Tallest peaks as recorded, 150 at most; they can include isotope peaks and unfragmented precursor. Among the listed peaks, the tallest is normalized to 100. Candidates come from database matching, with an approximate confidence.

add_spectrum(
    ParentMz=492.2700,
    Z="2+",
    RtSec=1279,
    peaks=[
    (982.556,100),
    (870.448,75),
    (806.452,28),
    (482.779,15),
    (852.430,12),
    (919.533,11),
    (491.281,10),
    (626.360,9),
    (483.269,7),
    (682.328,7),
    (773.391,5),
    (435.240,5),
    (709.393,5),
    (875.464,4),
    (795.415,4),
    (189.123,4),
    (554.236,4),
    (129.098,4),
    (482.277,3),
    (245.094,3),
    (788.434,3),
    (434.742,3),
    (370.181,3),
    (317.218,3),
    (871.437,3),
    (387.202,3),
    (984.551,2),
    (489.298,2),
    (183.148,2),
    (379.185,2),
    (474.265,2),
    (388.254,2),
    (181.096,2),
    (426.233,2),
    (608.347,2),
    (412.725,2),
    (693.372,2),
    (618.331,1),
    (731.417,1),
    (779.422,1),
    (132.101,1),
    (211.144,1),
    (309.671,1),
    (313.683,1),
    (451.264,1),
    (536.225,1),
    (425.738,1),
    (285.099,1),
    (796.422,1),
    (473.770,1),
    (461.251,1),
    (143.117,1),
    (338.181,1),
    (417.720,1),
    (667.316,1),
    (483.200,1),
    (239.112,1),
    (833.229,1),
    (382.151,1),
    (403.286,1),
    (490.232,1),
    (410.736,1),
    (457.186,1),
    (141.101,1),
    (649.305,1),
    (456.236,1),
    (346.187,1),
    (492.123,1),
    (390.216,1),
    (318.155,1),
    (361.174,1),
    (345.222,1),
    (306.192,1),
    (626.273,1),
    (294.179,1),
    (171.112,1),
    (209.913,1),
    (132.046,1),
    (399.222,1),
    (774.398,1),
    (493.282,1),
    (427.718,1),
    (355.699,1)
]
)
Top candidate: IPM(+15.99)HTAKGL 0.99
Modifications: oxidation on M3 | Chemical formula: C43H74N12O12S | Theoretical neutral mass: 982.5270 Da | Mass error: -1.6 ppm | Cleavages seen: 8 of 8 | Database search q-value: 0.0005 | Protein's organism: Homo sapiens
Explained peaks:
ion	m/z
y1+	132.101
y2-H2O+	171.112
a2+	183.148
y2+	189.123
b2+	211.144
b4-H2O++	239.112
b3-CH4SO+	294.179
y6++	313.683
y3+	317.218
int(PM(+15.99)H)	382.151
y7++	387.202
y4+	388.254
b8-H2O++	417.720
int(M(+15.99)HTA)	457.186
int(PM(+15.99)HT)	483.200
parent-H2O++	483.269
y5+	489.298
int(PM(+15.99)HTA)	554.236
y6-H2O+	608.347
y6+	626.360
b6-H2O+	649.305
b6+	667.316
int(PM(+15.99)HTAK)	682.328
y7-CH4SO+	709.393
b7-CH4SO+	731.417
y7+	773.391
y7+ 13C	774.398
b8-CH4SO+	788.434
b7+	795.415
b7+ 13C	796.422
y8-CH4SO+	806.452
b8+	852.430
y8+	870.448

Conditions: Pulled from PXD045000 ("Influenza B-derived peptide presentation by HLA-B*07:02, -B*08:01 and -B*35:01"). Biological source: Homo sapiens. The study identifies influenza B virus peptides presented by HLA-B*07:02, -B*08:01 and -B*35:01, using C1R B-lymphoblastoid cells transfected with each allele, infected with influenza B or left uninfected, and profiling HLA class I immunopeptidomes. This deposit holds the uninfected C1R.B*07:02 and C1R.B*35:01 samples, each split into 9 peptide fraction pools. Sample details: strain: C1R.B*07:02; material: B-lymphoblastoid cells; genotype: transfected with HLA-B*07:02; treatment: uninfected; extract: HLA class I peptides immunopurified with W6/32 antibody; fraction: pool 2. The experiment did not involve protease digestion of the sample. Analysis was carried out on Q Exactive.